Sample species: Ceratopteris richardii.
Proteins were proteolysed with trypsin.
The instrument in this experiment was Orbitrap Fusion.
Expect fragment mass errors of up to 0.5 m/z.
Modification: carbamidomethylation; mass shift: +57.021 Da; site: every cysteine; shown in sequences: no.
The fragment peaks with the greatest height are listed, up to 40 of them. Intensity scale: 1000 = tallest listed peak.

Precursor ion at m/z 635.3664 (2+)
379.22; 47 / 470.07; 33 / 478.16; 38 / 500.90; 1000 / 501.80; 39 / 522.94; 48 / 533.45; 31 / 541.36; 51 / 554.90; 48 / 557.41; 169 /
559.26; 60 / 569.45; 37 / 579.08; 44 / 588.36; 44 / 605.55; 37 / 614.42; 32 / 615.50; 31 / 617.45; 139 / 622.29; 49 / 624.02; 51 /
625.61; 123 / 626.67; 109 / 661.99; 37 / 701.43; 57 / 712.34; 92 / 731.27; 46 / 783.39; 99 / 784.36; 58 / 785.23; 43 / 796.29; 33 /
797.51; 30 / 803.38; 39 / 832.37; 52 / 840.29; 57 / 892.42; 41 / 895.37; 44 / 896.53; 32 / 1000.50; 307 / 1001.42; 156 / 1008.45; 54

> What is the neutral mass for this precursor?
First m/z − 1.00728, then × 2: 1268.718 Da.

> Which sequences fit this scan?
VGLPAMLDAIAAK (very high)

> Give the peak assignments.
588.36 = y6, 701.43 = y7, 832.37 = y8, 1000.50 = y10, 500.90 = y10^2+, 557.41 = y11^2+, 569.45 = b6, 1001.42 = y10 M+1

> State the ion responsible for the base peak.
Ion y10^2+ is the peak at m/z 500.90: the last 10 residues (PAMLDAIAAK), charge 2+.

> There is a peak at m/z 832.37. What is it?
The ion observed at m/z 832.37 is y8. It represents the last 8 residues (MLDAIAAK), charge 1+.

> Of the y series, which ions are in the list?
y6, y7, y8, y10 and y11.